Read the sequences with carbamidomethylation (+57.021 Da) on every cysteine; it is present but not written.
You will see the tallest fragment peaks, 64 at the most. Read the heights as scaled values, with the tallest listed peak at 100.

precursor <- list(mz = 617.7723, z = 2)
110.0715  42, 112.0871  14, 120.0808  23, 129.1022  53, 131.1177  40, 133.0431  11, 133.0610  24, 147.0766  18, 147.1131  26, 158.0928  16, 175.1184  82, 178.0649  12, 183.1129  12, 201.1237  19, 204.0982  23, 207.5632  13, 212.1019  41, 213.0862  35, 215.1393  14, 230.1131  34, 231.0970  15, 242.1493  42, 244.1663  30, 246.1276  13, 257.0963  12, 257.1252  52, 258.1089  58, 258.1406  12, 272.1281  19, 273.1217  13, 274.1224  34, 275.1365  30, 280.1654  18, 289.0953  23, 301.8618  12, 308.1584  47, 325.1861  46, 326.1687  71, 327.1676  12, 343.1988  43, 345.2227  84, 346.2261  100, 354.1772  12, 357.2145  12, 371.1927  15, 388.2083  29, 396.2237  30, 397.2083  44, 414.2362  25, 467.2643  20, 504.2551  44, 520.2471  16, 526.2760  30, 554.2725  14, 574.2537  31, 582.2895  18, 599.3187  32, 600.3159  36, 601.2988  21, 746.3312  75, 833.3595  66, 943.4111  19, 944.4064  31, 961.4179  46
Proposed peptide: ICQSPTEEDR - 90%
Modifications: only the fixed ones
Calculated mass: 1233.5296 Da
Mass error: +0.4 ppm
Matched intensity: 19%
Bond coverage: 4 of 9
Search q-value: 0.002
Precursor neutral mass: 1233.530 Da
Explained peaks:
immonium R-17: 112.0871
immonium C(cam): 133.0431
y1-17: 158.0928
y1: 175.1184
a2: 246.1276
y2-17: 273.1217
b2: 274.1224
y6: 746.3312
y7: 833.3595
y8-18: 943.4111
y8: 961.4179

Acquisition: The proteins were cleaved with trypsin. The measurements used Q Exactive as the mass spectrometer and HCD for fragmentation.